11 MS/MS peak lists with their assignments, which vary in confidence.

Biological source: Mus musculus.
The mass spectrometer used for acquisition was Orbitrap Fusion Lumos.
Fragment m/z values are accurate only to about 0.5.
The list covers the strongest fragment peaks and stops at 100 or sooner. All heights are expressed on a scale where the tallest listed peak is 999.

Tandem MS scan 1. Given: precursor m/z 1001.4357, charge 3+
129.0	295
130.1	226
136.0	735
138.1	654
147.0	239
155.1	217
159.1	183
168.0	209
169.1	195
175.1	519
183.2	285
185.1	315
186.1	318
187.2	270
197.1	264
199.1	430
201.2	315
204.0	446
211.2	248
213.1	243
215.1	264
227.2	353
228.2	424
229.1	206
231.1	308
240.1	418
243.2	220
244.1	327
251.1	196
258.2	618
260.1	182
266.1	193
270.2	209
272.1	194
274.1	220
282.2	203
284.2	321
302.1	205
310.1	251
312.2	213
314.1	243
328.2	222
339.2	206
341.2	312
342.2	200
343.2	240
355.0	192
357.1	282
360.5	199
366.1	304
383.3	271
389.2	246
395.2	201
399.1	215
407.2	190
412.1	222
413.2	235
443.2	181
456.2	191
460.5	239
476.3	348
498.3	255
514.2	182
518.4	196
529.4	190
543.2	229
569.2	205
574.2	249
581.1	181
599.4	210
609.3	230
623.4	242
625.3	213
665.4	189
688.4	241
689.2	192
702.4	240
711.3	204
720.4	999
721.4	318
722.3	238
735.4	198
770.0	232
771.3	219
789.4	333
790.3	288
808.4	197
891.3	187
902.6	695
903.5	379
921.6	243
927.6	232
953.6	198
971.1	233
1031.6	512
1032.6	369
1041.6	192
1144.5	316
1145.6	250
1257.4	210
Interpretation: no confident match

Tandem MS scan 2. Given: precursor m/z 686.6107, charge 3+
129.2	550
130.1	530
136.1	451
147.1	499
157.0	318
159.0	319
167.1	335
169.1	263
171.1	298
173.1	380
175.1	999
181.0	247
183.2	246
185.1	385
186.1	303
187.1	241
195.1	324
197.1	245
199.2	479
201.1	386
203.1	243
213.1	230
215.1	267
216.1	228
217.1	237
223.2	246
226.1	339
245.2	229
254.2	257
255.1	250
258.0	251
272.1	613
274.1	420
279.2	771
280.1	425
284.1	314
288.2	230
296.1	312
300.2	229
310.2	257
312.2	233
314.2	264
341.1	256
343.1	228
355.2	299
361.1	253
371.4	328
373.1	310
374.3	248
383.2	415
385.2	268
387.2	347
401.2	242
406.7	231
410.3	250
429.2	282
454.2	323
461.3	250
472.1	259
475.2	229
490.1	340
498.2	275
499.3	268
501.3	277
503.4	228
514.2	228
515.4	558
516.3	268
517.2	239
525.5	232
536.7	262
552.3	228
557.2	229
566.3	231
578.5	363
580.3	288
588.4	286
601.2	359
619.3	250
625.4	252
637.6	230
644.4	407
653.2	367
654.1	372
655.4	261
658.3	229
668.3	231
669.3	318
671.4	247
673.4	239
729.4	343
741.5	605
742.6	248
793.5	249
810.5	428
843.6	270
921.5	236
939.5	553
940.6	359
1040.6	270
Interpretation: ESDSAEGDETES(+79.97)PEQLVR
Posterior probability: 95%
Cleavages seen: 9 of 17
Annotated peaks: 175.1 y1+, 217.1 b2+, 274.1 y2+, 387.2 y3+, 401.2 b4-H2O+, 472.1 b5-H2O+, 490.1 b5+, 515.4 y4+, 619.3 b6+, 644.4 y5+, 654.1 parent-H3PO4+++, 741.5 y6+, 742.6 y6+ 13C, 810.5 y7-H3PO4+, 921.5 y16++, 939.5 y8-H3PO4+, 940.6 y8-H3PO4+ 13C, 1040.6 y9-H3PO4+

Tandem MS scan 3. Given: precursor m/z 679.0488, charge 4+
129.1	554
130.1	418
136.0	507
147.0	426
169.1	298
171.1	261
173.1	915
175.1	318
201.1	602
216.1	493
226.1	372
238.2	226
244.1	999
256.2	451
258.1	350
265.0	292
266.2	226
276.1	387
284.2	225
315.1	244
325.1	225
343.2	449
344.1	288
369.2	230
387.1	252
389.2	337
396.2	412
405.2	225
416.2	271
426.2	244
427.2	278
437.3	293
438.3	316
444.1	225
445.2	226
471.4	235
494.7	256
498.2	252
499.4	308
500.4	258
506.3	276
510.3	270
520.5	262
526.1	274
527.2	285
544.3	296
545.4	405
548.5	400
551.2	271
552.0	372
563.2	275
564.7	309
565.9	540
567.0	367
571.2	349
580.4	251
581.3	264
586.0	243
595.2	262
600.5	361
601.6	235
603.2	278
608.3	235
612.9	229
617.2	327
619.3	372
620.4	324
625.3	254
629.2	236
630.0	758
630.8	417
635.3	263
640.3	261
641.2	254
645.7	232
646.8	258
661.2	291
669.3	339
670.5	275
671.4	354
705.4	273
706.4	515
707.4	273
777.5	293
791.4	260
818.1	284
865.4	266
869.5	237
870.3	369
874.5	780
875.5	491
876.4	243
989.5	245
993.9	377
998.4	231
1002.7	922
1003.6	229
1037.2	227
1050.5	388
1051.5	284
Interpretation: AENEVPS(+79.97)PASSHHSSNQPASLTEEK
Posterior probability: 35%
Next best: AENEVPSPASSHHSS(+79.97)NQPASLTEEK, probability 25%; AENEVPSPASSHHS(+79.97)SNQPASLTEEK, probability 25%; AENEVPSPAS(+79.97)SHHSSNQPASLTEEK, probability 10%
Annotated peaks (top candidate): 129.1 y1-H2O+, 147.0 y1+, 173.1 a2+, 201.1 b2+, 276.1 y2+, 315.1 b3+, 387.1 y3-H2O+, 405.2 y3+, 426.2 b4-H2O+, 444.1 b4+, 506.3 y4+, 619.3 y5+, 640.3 b6+, 706.4 y6+, 707.4 y6+ 13C, 777.5 y7+, 870.3 y16++, 874.5 y8+, 875.5 y8+ 13C

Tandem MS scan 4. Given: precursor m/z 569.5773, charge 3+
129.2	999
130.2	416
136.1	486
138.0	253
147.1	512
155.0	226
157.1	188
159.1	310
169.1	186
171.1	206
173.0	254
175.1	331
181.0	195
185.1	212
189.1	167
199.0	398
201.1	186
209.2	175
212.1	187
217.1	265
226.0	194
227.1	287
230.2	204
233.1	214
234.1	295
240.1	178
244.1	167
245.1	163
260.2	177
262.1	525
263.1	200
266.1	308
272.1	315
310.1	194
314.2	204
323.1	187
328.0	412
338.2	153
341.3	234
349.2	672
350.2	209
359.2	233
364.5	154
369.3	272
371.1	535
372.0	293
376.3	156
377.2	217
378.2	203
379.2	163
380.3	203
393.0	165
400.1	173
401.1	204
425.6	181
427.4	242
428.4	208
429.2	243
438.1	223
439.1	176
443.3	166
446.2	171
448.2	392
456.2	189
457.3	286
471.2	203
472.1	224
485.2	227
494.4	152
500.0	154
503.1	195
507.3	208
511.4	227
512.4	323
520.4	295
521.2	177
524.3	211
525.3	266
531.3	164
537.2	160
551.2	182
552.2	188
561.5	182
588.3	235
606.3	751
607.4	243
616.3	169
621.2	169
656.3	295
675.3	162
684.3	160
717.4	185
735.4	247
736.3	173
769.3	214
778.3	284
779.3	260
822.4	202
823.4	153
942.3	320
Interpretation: EDTKMS(+79.97)ISEGTVSDK
Posterior probability: 65%
Next best: EDT(+79.97)KMSISEGTVSDK, probability 20%; EDTKMSIS(+79.97)EGTVSDK, probability 10%
Annotated peaks (top candidate): 129.2 y1-H2O+, 147.1 y1+, 175.1 y3++, 217.1 a2+, 227.1 b2-H2O+, 244.1 y2-H2O+, 262.1 y2+, 349.2 y3+, 350.2 y3+ 13C, 443.3 b7++, 448.2 y4+, 456.2 b4-H2O+, 537.2 parent-H3PO4+++, 551.2 b9++, 588.3 b5-NH3+ or y6-H2O+, 606.3 y6+, 607.4 y6+ 13C, 735.4 y7+, 822.4 y8+

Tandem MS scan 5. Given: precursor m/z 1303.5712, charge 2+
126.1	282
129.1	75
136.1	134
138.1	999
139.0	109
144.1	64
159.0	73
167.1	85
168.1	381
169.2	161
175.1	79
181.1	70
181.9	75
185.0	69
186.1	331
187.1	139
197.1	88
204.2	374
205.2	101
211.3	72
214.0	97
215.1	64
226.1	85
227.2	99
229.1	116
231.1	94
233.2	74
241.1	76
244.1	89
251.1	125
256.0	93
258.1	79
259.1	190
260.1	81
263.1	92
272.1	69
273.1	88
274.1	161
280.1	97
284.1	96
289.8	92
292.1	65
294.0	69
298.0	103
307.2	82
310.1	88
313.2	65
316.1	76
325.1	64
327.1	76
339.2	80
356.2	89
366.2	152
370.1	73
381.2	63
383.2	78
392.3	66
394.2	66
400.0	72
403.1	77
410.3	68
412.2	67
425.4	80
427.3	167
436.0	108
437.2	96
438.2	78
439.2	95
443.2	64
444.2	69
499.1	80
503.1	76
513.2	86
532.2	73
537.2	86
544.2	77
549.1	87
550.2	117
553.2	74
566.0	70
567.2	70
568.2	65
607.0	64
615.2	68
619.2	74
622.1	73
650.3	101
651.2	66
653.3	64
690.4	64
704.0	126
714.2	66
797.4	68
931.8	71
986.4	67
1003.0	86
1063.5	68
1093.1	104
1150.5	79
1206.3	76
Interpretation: none found

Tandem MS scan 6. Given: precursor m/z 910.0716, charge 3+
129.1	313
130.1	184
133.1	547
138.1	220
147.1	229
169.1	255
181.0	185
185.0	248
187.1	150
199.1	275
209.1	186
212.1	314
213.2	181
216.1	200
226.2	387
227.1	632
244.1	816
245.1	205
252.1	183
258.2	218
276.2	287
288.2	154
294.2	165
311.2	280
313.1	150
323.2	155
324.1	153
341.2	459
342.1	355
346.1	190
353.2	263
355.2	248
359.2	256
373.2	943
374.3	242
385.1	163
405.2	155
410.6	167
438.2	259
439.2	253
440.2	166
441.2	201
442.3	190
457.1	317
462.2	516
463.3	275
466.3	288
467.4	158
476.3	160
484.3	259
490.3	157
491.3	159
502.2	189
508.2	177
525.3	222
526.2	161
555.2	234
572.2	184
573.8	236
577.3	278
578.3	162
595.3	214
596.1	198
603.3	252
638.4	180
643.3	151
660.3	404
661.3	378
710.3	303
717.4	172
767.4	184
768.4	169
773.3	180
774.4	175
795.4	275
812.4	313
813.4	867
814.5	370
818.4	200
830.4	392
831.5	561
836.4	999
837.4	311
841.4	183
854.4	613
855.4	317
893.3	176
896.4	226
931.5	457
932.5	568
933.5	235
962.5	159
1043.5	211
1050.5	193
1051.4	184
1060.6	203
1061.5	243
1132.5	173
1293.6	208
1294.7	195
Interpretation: ITNHEDGSPVNEPNETT(+79.97)PLTEPEK
Posterior probability: 90%
Next best: ITNHEDGSPVNEPNET(+79.97)TPLTEPEK, probability 10%
Cleavages seen: 14 of 23
Annotated peaks (top candidate): 129.1 y1-H2O+, 147.1 y1+, 187.1 a2+ or y3++, 258.2 y2-H2O+, 276.2 y2+, 311.2 b3-H2O+, 355.2 y3-H2O+, 373.2 y3+, 374.3 y3+ 13C, 466.3 b4+, 476.3 b9++, 484.3 y4-H2O+, 502.2 y4+, 577.3 b5-H2O+, 595.3 b5+, 603.3 y5+, 710.3 b6+, 767.4 b7+, 813.4 y7+, 814.5 y7+ 13C, 836.4 b8-H2O+, 837.4 b8-H2O+ 13C, 854.4 b8+, 855.4 b8+ 13C, 896.4 y8-H3PO4+, 932.5 y17-H3PO4++, 1050.5 b10+, 1293.6 b12+, 1294.7 b12+ 13C

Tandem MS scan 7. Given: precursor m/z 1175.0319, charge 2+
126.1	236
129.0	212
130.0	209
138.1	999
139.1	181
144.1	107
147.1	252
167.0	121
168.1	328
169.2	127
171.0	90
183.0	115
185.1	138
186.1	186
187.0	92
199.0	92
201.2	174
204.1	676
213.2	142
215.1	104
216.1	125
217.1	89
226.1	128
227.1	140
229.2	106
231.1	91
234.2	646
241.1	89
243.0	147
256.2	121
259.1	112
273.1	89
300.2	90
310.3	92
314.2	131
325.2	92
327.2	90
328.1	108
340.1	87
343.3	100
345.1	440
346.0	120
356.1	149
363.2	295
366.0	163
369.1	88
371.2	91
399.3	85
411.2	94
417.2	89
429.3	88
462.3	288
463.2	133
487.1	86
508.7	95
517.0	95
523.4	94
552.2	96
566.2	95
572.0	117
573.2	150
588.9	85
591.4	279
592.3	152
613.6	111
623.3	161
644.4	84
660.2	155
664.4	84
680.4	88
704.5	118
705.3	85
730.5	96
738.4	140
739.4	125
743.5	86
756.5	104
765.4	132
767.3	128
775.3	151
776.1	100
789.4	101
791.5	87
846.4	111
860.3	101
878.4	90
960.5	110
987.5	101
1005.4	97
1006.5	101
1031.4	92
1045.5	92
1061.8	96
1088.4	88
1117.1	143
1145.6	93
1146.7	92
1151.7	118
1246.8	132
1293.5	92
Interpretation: EESTGPS(+79.97)PTHTGELAAIEVESK
Posterior probability: 55%
Next best: EEST(+79.97)GPSPTHTGELAAIEVESK, probability 25%; EES(+79.97)TGPSPTHTGELAAIEVESK, probability 15%
Annotated peaks (top candidate): 147.1 y1+, 216.1 y2-H2O+, 231.1 a2+, 234.2 y2+, 241.1 b2-H2O+, 259.1 b2+, 328.1 b3-H2O+, 345.1 y3-H2O+, 363.2 y3+, 429.3 b4-H2O+, 462.3 y4+, 591.4 y5+, 704.5 y6+, 767.3 b8-H3PO4+, 775.3 y7+, 791.5 y15++, 846.4 y8+, 1005.4 b10-H3PO4+, 1145.6 y11+, 1246.8 y12+

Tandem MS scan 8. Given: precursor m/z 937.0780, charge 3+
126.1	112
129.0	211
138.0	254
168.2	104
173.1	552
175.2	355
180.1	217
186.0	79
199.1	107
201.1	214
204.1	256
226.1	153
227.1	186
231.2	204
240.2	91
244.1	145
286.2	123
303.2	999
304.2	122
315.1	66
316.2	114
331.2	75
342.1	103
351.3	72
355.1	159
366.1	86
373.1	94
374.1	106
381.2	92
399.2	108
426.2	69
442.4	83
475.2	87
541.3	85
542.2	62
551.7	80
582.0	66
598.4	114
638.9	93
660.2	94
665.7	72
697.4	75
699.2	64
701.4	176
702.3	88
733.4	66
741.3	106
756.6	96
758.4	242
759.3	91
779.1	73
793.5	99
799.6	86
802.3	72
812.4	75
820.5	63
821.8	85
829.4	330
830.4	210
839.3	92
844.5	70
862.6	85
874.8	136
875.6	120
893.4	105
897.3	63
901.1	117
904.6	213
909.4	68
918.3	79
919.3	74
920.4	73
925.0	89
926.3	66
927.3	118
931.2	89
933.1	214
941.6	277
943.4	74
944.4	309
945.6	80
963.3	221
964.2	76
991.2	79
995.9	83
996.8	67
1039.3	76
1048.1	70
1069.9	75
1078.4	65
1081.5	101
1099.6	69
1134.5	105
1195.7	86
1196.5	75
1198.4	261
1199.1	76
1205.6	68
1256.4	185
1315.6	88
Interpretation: no reliable match

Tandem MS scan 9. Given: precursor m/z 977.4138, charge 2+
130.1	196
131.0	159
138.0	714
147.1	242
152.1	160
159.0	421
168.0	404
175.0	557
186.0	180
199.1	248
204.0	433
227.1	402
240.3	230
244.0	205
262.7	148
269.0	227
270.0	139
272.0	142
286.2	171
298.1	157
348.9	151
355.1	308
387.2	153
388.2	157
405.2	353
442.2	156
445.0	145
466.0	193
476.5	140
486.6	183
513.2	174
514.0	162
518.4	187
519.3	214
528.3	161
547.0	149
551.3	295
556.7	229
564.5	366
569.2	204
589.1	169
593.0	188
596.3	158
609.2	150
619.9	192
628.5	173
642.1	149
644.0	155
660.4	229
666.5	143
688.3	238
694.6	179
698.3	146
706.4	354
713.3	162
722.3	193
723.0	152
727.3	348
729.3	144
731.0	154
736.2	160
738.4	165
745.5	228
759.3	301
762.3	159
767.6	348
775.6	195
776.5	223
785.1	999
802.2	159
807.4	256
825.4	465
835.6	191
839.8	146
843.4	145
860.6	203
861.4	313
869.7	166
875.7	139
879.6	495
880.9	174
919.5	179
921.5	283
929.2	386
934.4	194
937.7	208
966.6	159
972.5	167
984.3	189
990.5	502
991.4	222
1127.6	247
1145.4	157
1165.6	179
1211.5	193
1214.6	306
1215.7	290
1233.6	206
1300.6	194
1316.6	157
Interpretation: SAEPEQSHS(+79.97)NTSTLTER
Posterior probability: 85%
Next best: SAEPEQS(+79.97)HSNTSTLTER, probability 10%
Cleavages seen: 9 of 16
Annotated peaks (top candidate): 159.0 b2+, 175.0 y1+, 286.2 y2-H2O+, 387.2 y3-H2O+, 388.2 y3-NH3+, 405.2 y3+, 518.4 y4+, 564.5 y10-H3PO4++, 642.1 b6+, 706.4 y6+, 729.3 b7+, 785.1 y14-H3PO4++ or y13++, 807.4 y7+, 921.5 y8+, 990.5 y9-H3PO4+, 991.4 y9-H3PO4+ 13C, 1127.6 y10-H3PO4+, 1214.6 y11-H3PO4+, 1215.7 y11-H3PO4+ 13C

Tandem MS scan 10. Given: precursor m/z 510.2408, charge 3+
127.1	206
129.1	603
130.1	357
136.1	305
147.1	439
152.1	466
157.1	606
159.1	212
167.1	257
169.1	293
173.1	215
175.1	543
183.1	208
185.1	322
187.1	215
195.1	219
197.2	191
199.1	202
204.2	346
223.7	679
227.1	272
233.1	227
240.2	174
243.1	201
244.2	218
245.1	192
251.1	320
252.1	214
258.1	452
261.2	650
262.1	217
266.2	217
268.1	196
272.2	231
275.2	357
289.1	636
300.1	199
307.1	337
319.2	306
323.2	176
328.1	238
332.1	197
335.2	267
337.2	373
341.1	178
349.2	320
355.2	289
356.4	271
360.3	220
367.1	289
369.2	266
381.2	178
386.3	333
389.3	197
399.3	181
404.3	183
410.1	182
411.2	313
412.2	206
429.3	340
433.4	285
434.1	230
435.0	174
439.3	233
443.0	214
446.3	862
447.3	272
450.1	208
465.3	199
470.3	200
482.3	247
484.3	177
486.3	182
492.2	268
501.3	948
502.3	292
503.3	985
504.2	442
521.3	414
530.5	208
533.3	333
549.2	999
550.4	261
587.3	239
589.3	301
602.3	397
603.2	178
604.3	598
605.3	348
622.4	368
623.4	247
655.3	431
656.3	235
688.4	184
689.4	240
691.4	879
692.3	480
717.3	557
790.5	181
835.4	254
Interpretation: unassigned

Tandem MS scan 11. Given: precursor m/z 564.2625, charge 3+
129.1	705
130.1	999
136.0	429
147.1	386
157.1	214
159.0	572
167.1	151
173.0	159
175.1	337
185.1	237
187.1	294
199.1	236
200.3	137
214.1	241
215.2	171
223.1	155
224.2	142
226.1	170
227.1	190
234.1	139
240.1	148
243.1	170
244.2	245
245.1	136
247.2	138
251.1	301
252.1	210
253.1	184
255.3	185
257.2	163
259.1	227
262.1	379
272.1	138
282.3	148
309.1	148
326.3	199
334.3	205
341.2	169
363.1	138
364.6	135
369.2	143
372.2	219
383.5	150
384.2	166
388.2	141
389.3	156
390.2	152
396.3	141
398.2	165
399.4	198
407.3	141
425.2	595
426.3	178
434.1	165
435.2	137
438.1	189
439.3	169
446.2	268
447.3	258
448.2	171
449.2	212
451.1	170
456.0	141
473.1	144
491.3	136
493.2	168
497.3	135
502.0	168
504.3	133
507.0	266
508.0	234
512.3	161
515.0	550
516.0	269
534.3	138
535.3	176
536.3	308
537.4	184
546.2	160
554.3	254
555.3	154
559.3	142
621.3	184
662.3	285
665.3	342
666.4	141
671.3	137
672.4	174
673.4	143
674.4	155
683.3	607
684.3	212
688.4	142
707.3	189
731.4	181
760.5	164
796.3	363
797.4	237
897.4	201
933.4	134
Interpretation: KKS(+79.97)PSWTIEEYDK
Posterior probability: 85%
Next best: KKSPS(+79.97)WTIEEYDK, probability 15%
Cleavages seen: 8 of 12
Annotated peaks (top candidate): 129.1 y1-H2O+ or b2++, 130.1 y1-NH3+, 136.0 immonium Y, 147.1 y1+, 159.0 immonium W, 240.1 b2-NH3+, 257.2 b2+, 262.1 y2+, 425.2 y3+, 426.3 y3+ 13C, 536.3 y4-H2O+, 554.3 y4+, 665.3 y5-H2O+, 683.3 y5+, 684.3 y5+ 13C, 796.3 y6+, 897.4 y7+